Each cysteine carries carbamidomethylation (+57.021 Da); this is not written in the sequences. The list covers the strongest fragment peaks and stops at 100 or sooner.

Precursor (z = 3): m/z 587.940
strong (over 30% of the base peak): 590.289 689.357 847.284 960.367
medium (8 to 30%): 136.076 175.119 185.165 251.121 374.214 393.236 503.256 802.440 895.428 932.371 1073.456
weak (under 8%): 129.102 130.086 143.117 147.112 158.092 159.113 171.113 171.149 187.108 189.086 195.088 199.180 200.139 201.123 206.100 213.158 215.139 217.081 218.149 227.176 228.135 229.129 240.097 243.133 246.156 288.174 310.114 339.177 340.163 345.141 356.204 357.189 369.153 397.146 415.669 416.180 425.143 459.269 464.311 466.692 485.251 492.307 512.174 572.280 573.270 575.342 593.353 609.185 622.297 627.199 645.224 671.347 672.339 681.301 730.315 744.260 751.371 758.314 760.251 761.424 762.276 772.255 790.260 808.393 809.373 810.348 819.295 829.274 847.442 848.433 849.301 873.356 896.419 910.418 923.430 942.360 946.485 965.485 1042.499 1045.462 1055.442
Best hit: SDGHDDYGLLVSEQAR
How sure: 0.99
Elemental formula: C73H112N22O29 | Theoretical neutral mass: 1760.7966 Da | Explained intensity: 77% | Cleavages seen: 12 of 15 | Residues the ladder does not order: S1-H4
Marked peaks: imm. Y = 136.076, int(GL-CO) = 143.117, y1-NH3 = 158.092, int(VS-CO) = 159.113, int(GL) = 171.113, y1 = 175.119, int(LV-CO) = 185.165, int(VS) = 187.108, int(SE-CO) = 189.086, int(GH) = 195.088, int(LL-CO) = 199.180, int(LV) = 213.158, int(SE) = 217.081, int(LL) = 227.176, y2-NH3 = 229.129, y2 = 246.156, int(DGH) = 310.114, int(SEQ) = 345.141, y3-H2O = 356.204, y3-NH3 = 357.189, a4 = 369.153, y3 = 374.214, b4 = 397.146, int(SEQA) = 416.180, int(DGHD) = 425.143, y4-H2O = 485.251, y4 = 503.256, b5 = 512.174, y5-H2O = 572.280, y5 = 590.289, b6-H2O = 609.185, b6 = 627.199, y6-H2O = 671.347, y6 = 689.357, b7-H2O = 772.255, b7 = 790.260, y7 = 802.440, a8 = 819.295, b8-H2O = 829.274, b8 = 847.284, a9 = 932.371, b9-H2O = 942.360, b9 = 960.367, a10 = 1045.462, b10-H2O = 1055.442, b10 = 1073.456
Further peaks fit a co-eluting peptide: MFSGYELNGR (2+, m/z 587.27): y4 = 459.269, y6 = 751.371, y7 = 808.393, y8 = 895.428, y9 = 1042.499

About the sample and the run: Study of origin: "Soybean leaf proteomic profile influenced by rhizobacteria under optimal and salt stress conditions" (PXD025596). The sample under study is from Glycine max. Recorded for this sample: material: leaf; setting: growth chamber, vermiculite; time: 28 days after planting. Cleavage enzyme: trypsin. What were the spectra measured on? Q Exactive HF.